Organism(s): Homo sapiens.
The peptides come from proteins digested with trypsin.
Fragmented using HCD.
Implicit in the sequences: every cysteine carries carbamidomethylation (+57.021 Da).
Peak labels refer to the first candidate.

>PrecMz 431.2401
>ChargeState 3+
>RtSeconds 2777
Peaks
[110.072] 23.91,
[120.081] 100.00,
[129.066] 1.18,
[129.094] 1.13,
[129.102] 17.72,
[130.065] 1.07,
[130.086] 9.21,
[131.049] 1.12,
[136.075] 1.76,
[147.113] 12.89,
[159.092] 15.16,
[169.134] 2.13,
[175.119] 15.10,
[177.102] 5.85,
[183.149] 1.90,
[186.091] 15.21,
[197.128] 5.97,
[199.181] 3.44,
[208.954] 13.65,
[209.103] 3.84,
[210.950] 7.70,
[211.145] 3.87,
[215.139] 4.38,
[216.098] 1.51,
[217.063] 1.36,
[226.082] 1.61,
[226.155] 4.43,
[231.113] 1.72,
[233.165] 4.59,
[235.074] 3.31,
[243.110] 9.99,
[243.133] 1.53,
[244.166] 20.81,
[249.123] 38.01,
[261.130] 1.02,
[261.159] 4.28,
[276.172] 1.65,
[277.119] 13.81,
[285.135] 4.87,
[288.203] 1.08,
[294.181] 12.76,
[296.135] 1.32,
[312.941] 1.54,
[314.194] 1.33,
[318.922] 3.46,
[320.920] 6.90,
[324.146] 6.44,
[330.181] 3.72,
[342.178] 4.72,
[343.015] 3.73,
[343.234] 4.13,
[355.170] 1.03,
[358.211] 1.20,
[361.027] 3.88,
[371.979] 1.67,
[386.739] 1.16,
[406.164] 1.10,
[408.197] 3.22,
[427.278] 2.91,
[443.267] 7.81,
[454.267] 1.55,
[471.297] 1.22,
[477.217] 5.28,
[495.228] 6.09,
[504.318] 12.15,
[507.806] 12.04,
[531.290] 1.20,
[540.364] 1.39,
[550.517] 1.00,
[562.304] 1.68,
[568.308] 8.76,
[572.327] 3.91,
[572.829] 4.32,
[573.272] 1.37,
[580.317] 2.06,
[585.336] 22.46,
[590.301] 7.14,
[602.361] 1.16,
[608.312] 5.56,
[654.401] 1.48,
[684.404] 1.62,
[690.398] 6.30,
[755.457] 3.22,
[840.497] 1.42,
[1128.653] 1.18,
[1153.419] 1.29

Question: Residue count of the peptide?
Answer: Peptide length = 11 residues.

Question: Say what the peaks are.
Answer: {"y1 +K": 147.11, "y2 +P": 244.17, "y3 +V": 343.23, "y4 +Q": 471.30, "y5 +N": 585.34, "y6 +V": 684.40, "y10 2+": 572.83, "b2 +FL": 261.16, "b3 +M[Oxidation]": 408.20, "b4 +S": 495.23, "b5 +L": 608.31, "y1-H2O": 129.10, "y1-NH3": 130.09, "y2-H2O": 226.16, "y4-NH3": 454.27, "y5-NH3": 568.31, "b4-H2O": 477.22, "b5-H2O": 590.30, "a2": 233.17, "a5": 580.32, "int VNQ": 342.18, "Imm-F": 120.08}

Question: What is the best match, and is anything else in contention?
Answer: FLM[Oxidation]SLVNQVPK
Est. probability: 0.99
Not ruled out: -

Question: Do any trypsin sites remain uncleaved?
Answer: No site was missed.

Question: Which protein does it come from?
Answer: Eukaryotic translation initiation factor 3 subunit F (EIF3F, O00303), residues 307 to 317.

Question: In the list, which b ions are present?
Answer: b2, b3, b4 and b5.